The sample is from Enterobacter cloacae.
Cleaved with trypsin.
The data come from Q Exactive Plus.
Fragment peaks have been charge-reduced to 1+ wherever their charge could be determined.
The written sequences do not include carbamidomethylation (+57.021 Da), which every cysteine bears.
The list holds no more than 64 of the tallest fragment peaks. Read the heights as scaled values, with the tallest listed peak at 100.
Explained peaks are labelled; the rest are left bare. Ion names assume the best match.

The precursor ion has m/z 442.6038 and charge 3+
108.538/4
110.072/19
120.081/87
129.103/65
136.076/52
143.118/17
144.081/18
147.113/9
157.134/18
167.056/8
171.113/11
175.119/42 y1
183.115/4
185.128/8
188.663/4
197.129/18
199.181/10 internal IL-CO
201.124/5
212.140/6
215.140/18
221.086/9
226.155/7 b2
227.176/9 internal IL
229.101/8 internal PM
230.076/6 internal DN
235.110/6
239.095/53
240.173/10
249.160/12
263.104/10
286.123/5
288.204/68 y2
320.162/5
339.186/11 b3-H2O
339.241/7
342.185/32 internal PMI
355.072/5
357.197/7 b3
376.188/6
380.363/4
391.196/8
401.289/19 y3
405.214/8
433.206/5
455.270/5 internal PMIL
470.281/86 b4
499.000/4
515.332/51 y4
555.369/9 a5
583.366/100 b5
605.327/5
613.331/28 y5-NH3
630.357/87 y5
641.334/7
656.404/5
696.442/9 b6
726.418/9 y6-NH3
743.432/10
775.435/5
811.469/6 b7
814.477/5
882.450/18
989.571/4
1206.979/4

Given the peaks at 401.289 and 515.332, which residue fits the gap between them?
Gap: 114.043 | Match: asparagine (N) | Residue mass: 114.043

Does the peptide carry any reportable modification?
Negative.

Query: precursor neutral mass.
Taking the proton mass 1.00728 off the m/z and then multiplying by 3 gives 1324.790 Da.

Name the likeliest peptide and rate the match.
KPMILLDNILR, probability 99%

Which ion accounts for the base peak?
That's b5 at m/z 583.366, in other words the first 5 residues (KPMIL), charge 1+.